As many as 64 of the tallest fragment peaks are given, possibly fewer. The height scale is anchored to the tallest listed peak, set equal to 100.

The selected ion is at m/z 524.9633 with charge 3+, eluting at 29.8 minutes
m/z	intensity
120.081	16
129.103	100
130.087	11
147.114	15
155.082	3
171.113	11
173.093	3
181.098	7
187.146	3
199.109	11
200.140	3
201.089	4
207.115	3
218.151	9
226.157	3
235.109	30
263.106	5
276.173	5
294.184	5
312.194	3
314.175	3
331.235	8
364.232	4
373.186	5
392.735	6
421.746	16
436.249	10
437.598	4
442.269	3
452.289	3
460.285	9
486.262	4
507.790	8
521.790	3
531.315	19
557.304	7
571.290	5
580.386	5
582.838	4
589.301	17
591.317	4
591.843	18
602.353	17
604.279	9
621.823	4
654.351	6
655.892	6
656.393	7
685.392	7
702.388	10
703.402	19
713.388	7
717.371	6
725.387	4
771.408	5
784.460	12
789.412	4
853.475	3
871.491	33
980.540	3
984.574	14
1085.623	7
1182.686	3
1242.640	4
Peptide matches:
1) DFKPTLSVT[Dehydrated]AAELAK - likely
2) DFKPTLS[Dehydrated]VTAAELAK - unlikely
The site of the modification is ambiguous.
Precursor neutral mass: 1571.868 Da
Fragment annotation (best match):
120.081	16	F immonium
129.103	100	y1-H2O
130.087	11	y1-NH3
147.114	15	y1
155.082	3	internal T[Dehydrated]A
171.113	11	internal PT-CO
173.093	3	internal AE-CO
181.098	7	internal PT-H2O
187.146	3	none
199.109	11	internal PT
200.140	3	y2-H2O
201.089	4	internal AE
207.115	3	none
218.151	9	y2
226.157	3	internal KP
235.109	30	a2
263.106	5	b2
276.173	5	internal FK
294.184	5	internal PTL-H2O
312.194	3	internal PTL
314.175	3	internal AEL
331.235	8	y3
364.232	4	none
373.186	5	b3-H2O
392.735	6	y8^2
421.746	16	none
436.249	10	y9^2
437.598	4	y13^3
442.269	3	y4-H2O
452.289	3	none
460.285	9	y4
486.262	4	b9^2
507.790	8	none
521.790	3	b10^2
531.315	19	y5
557.304	7	b11^2
571.290	5	b5-H2O
580.386	5	none
582.838	4	y12-H2O^2
589.301	17	b5
591.317	4	none
591.843	18	y12^2
602.353	17	y6
604.279	9	none
621.823	4	b12^2
654.351	6	none
655.892	6	y13^2
656.393	7	y13^2 isotope
685.392	7	y7
702.388	10	b6
703.402	19	none
713.388	7	none
717.371	6	none
725.387	4	none
771.408	5	b7-H2O
784.460	12	y8
789.412	4	b7
853.475	3	y9-H2O
871.491	33	y9
980.540	3	none
984.574	14	y10
1085.623	7	y11
1182.686	3	y12
1242.640	4	b12

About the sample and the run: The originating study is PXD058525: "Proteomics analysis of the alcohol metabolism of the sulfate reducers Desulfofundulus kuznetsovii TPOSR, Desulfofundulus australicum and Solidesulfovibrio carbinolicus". Sample conditions: material: cells; genotype: wild type; treatment: electron donor: methanol; dose: 20 mM; medium: sulfate basal medium with cobalt and vitamin B12; time: mid-exponential phase. Digestion of the proteins employed trypsin. MS2 spectra: HCD, acquired on Orbitrap Exploris 480.